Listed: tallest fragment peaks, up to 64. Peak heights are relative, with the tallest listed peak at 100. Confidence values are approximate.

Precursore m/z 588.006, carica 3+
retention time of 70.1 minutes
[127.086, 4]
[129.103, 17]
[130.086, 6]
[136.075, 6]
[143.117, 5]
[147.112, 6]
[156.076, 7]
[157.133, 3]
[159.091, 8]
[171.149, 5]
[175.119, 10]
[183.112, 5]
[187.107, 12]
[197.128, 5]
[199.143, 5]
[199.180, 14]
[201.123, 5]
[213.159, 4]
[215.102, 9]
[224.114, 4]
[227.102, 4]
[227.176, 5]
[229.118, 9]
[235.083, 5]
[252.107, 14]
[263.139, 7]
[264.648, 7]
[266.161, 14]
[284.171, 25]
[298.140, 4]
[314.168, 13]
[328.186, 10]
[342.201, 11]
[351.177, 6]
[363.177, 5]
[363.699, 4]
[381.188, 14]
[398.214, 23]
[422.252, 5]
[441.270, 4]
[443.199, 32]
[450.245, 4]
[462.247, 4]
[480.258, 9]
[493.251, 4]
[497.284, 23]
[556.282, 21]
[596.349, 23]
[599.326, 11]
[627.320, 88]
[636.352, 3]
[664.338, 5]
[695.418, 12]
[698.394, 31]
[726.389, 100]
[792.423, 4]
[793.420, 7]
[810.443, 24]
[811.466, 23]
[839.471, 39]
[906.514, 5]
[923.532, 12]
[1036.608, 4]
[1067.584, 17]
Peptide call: [Carbamidomethyl]-RNDIAVLLDVVVNHK [65%]
Observed mass: 1760.996 Da
Annotated peaks: 129.103 y1-H2O | 130.086 y1-NH3 | 147.112 y1 | 156.076 b2-NH3++ | 171.149 int VV-CO | 187.107 int DV-CO | 199.143 int VV | 199.180 int LL-CO | 201.123 int DI-CO | 213.159 int VL | 215.102 int DV | 224.114 int NH-CO | 227.176 int LL | 229.118 int DI | 252.107 int NH | 266.161 y2-H2O | 284.171 y2 | 314.168 int DVV | 328.186 int LDV | 342.201 int LLD | 351.177 int VNH | 363.699 b6++ | 381.188 y3-NH3 | 398.214 y3 | 441.270 int VLLD | 443.199 b3 | 450.245 int VVNH | 480.258 y4-NH3 | 497.284 y4 | 556.282 b4 | 596.349 y5 | 599.326 a5 | 627.320 b5 | 695.418 y6 | 698.394 a6 | 726.389 b6 | 793.420 y7-NH3 | 810.443 y7 | 839.471 b7 | 923.532 y8 | 1036.608 y9 | 1067.584 b9

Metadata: The sample was prepared from Escherichia coli. For digestion, trypsin was used. Recorded with HCD fragmentation (instrument: Q Exactive).